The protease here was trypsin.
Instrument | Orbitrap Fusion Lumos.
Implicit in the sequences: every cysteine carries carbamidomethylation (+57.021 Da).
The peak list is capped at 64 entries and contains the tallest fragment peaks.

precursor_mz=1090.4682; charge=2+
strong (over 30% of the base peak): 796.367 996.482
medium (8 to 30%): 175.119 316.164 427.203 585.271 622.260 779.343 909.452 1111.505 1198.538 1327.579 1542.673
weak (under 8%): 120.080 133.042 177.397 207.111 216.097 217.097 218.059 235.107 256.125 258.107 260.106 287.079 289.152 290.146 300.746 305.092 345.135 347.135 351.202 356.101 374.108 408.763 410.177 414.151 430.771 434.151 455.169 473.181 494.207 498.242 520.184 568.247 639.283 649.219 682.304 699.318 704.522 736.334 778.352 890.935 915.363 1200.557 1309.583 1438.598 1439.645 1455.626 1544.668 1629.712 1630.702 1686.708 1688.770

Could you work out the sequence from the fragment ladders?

The neutral mass is 2178.922 Da for the 2+ precursor at m/z 1090.4682.

y ions: C-terminus first, starting mass water plus a proton (19.018):
y1 175.119: +156.101 = R
y2 290.146: +115.027 = D
y3 427.203: +137.057 = H
y4 498.242: +71.039 = A
y5 585.271: +87.029 = S
y6 699.318: +114.047 = N
y7 796.367: +97.049 = P
y8 909.452: +113.085 = L/I
y9 996.482: +87.030 = S
y10 1111.505: +115.023 = D
y11 1198.538: +87.033 = S
y12 1327.579: +129.041 = E
y13 1455.626: +128.047 = Q
y14 1542.673: +87.047 = S
y15 1629.712: +87.039 = S
Step from the final y ion to the whole peptide (MH+): 550.22 = a gap that this step does not resolve

b ions read from the N-terminal end; the starting point is a proton (1.007):
b2 235.107: +234.100 = a gap, perhaps A + Y, or F + S, or H + P
b4 494.207: +259.100 = a gap, perhaps C(+57.02) + V, or M + Q

Given the precursor mass, the b ion at 494.207 and the y ion at 1629.712 break bonds that are 57.02 apart: G

Together the steps give (234.100 Da)(259.100 Da)GSSQESDSLPNSAHDR, with each open stretch written as its mass. L is written for L/I.

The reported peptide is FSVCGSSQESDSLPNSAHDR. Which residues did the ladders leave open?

- FS: calculated 234.100, observed 234.100
- VC(cam): calculated 259.099, observed 259.100
The peptide's calculated mass is 2178.924 Da.

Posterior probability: 0.99
Explained peaks: 120.080: imm(F); 133.042: imm(C(cam)); 175.119: y1; 207.111: a2; 216.097: int(SQ); 217.097: b2-H2O; 218.059: int(CG); 235.107: b2; 258.107: int(QE); 260.106: int(VC); 287.079: int(CGS-H2O); 290.146: y2; 305.092: int(CGS); 316.164: b3-H2O; 347.135: int(SVC); 410.177: y3-NH3; 427.203: y3; 494.207: b4; 498.242: y4; 568.247: y5-NH3; 585.271: y5; 622.260: int(PNSAHD); 699.318: y6; 778.352: y7-H2O; 779.343: y7-NH3; 796.367: y7; 909.452: y8; 915.363: y17-NH3(2+); 996.482: y9; 1111.505: y10; 1198.538: y11; 1309.583: y12-H2O; 1327.579: y12; 1438.598: y13-NH3; 1455.626: y13; 1542.673: y14; 1629.712: y15; 1630.702: y15 13C; 1686.708: y16